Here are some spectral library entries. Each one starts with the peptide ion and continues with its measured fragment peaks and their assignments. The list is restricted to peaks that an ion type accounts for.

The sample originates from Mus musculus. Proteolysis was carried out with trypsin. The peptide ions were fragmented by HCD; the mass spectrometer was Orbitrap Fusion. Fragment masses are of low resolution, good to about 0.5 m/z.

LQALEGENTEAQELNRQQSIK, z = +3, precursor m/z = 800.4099
129.10   3 (y1-H2O); 147.04   4 (y1); 214.17   4 (a2); 225.12   10 (b2-NH3); 242.12   36 (b2); 296.18   3 (b3-NH3)
313.09   31 (b3); 347.05   3 (y3); 426.20   2 (b4); 658.09   6 (y11++); 756.78   14 (y20-H2O+++); 773.15   5 (y13++)
830.03   8 (y14++); 894.64   7 (y15++); 923.16   48 (y16++); 978.83   12 (y17-H2O++ or y17-NH3++); 987.73   58 (y17++); 1044.21   45 (y18++)
1079.80   100 (y19++); 1115.66   3 (y9); 1143.85   3 (y20++); 1314.82   4 (y11); 1315.76   2 (y11 M+1)
Reliability: firm, 99%

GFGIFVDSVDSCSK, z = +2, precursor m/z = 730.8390
129.07   17 (y1-H2O); 177.06   30 (a2); 187.12   12 (b2-H2O); 205.10   30 (b2); 262.10   64 (b3); 347.18   37 (a4)
375.30   13 (b4); 424.17   19 (y4); 494.23   10 (a5); 522.27   7 (b5); 539.21   19 (y5); 540.16   6 (y5 M+1)
593.32   7 (a6); 638.33   8 (y6); 721.92   11 (p-H2O++); 725.31   25 (y7); 726.35   9 (y7 M+1); 840.29   52 (y8)
841.34   20 (y8 M+1); 939.38   53 (y9); 940.43   25 (y9 M+1); 1068.50   8 (y10-H2O); 1086.49   100 (y10); 1087.52   57 (y10 M+1)
1256.69   16 (y12); 1257.68   7 (y12 M+1)
Reliability: firm, 99%